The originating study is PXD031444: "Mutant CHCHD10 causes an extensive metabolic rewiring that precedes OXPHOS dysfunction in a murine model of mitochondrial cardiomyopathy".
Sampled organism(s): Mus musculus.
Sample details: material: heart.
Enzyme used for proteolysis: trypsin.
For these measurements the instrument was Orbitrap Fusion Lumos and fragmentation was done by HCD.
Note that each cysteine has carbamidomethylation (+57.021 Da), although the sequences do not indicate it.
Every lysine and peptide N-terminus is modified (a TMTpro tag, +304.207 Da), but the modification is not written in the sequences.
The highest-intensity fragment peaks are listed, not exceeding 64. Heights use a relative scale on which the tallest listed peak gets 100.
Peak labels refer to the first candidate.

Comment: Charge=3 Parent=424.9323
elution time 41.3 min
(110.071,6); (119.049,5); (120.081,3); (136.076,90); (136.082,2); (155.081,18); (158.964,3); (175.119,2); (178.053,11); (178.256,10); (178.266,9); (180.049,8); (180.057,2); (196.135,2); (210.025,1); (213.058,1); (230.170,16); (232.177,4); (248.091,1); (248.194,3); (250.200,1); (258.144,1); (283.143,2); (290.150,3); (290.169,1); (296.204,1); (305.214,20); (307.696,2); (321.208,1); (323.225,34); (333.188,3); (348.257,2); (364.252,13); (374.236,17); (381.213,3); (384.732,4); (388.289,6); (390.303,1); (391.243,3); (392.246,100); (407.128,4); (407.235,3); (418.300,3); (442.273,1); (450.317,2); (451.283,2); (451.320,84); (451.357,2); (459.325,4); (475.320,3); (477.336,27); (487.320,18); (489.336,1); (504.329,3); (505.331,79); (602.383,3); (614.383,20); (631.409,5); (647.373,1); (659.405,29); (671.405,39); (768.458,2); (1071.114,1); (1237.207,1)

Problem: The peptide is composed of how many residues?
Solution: 8 residues.

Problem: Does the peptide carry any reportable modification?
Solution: None.

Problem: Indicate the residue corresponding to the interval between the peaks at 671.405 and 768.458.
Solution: The separation is 97.053, consistent with proline (P) at residue mass 97.053.

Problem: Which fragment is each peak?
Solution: 175.119 = y1; 305.214 = whole tag; 364.252 = a1; 384.732 = y6++; 392.246 = b1; 477.336 = a2; 487.320 = b2-H2O; 505.331 = b2; 602.383 = b3; 671.405 = y5; 768.458 = y6

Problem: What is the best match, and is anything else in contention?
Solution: SLPRRSPR - probable, 85% / anything else - unlikely, 15%

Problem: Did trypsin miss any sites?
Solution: After R4 and R5; 2 in total.

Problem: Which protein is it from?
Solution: Uncharacterized protein (Gm9859, Q9D605), residues 34 to 41.

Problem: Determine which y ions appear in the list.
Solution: y1, y5 and y6.